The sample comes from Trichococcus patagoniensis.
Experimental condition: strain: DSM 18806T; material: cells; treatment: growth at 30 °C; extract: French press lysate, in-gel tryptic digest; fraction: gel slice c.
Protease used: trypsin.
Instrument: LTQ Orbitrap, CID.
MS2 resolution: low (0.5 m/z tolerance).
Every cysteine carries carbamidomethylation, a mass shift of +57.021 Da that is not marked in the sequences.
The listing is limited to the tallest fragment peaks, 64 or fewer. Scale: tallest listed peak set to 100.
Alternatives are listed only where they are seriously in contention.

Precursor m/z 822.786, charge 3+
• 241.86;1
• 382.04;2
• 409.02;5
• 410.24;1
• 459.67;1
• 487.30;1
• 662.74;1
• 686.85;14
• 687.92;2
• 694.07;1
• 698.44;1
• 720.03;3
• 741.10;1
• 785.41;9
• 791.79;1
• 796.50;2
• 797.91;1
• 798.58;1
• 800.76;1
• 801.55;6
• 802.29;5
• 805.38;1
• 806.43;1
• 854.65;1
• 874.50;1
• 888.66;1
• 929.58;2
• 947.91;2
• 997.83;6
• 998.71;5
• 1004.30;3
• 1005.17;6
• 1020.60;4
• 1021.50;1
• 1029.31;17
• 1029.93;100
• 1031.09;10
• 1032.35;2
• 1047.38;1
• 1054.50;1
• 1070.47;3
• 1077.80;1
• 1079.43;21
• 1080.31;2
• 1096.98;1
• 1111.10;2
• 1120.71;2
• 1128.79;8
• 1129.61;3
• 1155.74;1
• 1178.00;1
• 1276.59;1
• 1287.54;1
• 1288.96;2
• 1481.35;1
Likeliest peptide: LPVVPANM[Oxidation]QTILDEELAEKLAR - probable
Mods: oxidation on M8
Elemental formula: C108H184N28O35S
Monoisotopic mass: 2465.3200 Da
Backbone bonds with an ion: 5 of 21
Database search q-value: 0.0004
Protein match: GMP reductase (guaC, A0A2T5IK28)
Residues the ladder does not order: P5-E14, E15-R22
Matched peaks: y18(3+) at 686.85; y19(3+) at 720.03; y21(3+) at 785.41; y8 at 929.58; y18-H2O(2+) at 1020.60; y18(2+) at 1029.93; y19(2+) at 1079.43; y20(2+) at 1128.79